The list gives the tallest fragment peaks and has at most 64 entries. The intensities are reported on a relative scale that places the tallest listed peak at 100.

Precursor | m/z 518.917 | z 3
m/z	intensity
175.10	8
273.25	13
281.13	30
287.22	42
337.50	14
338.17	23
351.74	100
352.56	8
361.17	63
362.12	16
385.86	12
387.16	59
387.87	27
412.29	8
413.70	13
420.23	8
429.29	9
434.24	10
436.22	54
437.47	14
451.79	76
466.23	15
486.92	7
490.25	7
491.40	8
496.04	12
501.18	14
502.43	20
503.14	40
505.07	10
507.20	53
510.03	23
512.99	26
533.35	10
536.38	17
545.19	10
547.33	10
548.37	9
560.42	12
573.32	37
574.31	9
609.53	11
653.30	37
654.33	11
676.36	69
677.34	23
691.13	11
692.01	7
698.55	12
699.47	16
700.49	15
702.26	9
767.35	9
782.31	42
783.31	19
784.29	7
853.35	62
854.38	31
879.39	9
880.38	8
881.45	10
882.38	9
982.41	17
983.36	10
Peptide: (+304.21)-MHEAEEWYR [secure]
Intensity explained: 54%
Cleavages seen: 7 of 8
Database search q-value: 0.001
Source protein: Glial fibrillary acidic protein (GFAP, P14136)
Neutral mass: 1553.729 Da
Specificity: one end was not made by the enzyme
Stretches of unproven order: E6-W7
Peak identities: {"y1": 175.10, "y2": 338.17, "y4": 653.30, "y5": 782.31, "y6": 853.35, "y7": 982.41, "y8++": 560.42, "b1": 436.22, "b2": 573.32, "b2++": 287.22, "b3": 702.26, "b3++": 351.74, "b4++": 387.16, "b5++": 451.79, "b7++": 609.53, "b8++": 691.13, "b6-H2O++ or y3-NH3": 507.20, "parent-H2O+++": 512.99, "b2 iso1": 574.31, "y4 iso1": 654.33, "y5 iso1": 783.31, "y6 iso1": 854.38, "y7 iso1": 983.36}

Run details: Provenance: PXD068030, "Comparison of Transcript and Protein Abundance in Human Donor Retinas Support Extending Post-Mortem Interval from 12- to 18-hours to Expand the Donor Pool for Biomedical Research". Sample: Homo sapiens. Protein digestion was performed with trypsin. Acquisition: CID on Orbitrap Eclipse. MS2 resolution: low (0.5 m/z tolerance).